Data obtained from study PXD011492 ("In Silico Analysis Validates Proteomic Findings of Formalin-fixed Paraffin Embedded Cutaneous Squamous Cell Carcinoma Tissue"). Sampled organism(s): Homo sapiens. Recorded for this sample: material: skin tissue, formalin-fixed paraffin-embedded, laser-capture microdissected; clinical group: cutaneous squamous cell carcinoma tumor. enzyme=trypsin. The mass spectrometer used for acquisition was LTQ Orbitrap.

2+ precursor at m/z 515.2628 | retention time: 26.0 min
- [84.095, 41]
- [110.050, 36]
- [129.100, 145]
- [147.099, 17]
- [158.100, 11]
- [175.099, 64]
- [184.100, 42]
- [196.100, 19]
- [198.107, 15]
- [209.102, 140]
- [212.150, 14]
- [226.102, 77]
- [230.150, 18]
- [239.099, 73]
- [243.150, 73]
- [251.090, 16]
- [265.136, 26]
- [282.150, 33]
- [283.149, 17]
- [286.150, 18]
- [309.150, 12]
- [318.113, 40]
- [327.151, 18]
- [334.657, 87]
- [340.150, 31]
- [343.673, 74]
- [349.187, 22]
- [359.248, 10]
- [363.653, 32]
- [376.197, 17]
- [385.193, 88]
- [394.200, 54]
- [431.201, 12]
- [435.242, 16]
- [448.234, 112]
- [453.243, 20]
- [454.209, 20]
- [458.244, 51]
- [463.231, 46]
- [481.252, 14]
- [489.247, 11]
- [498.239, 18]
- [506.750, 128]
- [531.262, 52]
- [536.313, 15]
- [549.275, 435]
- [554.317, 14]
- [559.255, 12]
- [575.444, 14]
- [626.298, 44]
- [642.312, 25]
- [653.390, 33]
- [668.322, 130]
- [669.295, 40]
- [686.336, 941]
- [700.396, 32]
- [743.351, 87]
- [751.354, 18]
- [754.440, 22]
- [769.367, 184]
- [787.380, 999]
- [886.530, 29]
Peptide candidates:
* NKTHTLC(cam)R (firm, 98%)
Modifications: carbamidomethylation on C7; Elemental formula: C41H72N16O13S; Precursor mass error: -7.3 ppm; Bond coverage: 5 of 7; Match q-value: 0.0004; Source protein: Large ribosomal subunit protein eL37 (RPL37, P61927); Residues: 13-20; Observed mass: 1028.511 Da; Residues the ladder does not order: L6-R8
Annotation: 448.234 = y3, 549.275 = y4, 686.336 = y5, 343.673 = y5 2+, 787.380 = y6, 394.200 = y6 2+, 458.244 = y7 2+, 243.150 = b2, 481.252 = b4, 431.201 = y3-NH3, 531.262 = y4-H2O, 668.322 = y5-H2O, 769.367 = y6-H2O, 385.193 = y6-H2O 2+, 506.750 = p-NH3 2+, 230.150 = internal-KT, 453.243 = internal-THTL